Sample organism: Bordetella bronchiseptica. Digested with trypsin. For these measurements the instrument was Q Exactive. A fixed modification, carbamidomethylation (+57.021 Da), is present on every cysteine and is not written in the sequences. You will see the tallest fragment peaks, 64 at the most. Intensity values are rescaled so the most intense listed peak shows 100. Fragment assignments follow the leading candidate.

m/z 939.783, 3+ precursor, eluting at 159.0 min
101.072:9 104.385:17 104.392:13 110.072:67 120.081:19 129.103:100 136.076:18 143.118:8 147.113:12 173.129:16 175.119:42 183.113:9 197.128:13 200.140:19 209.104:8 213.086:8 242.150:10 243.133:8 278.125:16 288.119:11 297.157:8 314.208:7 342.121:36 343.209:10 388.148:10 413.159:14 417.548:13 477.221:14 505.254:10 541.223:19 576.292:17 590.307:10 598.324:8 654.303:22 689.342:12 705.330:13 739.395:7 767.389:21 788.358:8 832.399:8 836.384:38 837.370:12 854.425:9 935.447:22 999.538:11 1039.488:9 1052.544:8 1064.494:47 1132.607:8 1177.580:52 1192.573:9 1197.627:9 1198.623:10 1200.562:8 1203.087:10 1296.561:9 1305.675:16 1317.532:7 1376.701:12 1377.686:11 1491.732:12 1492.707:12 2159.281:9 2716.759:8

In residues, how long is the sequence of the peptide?
Length: 28 residues.

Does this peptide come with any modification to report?
Yes, list oxidation on M1.

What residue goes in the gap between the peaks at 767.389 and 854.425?
Here the gap is 87.036, a match for serine (S) with its residue mass of 87.032.

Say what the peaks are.
y1 175.119; y4 505.254; y5 576.292; y6 705.330; y7 836.384; y8 935.447; y9 1064.494; y10 1177.580; y11 1305.675; y12 1376.701; y13 1491.732; y15(2+) 832.399; y24(2+) 1203.087; b3 342.121; b4 413.159; b6 541.223; b7 654.303; b8 767.389; b9 854.425; b12 1039.488; b3-CH4SO 278.125; b6-CH4SO 477.221; b7-CH4SO 590.307; a8 739.395; internal-AK 200.140; internal-HA 209.104; internal-GAL 242.150; internal-LE 243.133; internal-ADT 288.119; internal-LIS 314.208; imm(H) 110.072

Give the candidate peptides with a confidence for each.
M[Oxidation]GHAGALISGGADTADAKLEVMEACGIR
Posterior probability: 99%

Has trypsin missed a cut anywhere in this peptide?
Missed after K18; count 1.

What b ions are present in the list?
b3, b4, b6, b7, b8, b9 and b12.

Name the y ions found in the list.
y1, y4, y5, y6, y7, y8, y9, y10, y11, y12, y13, y15 and y24.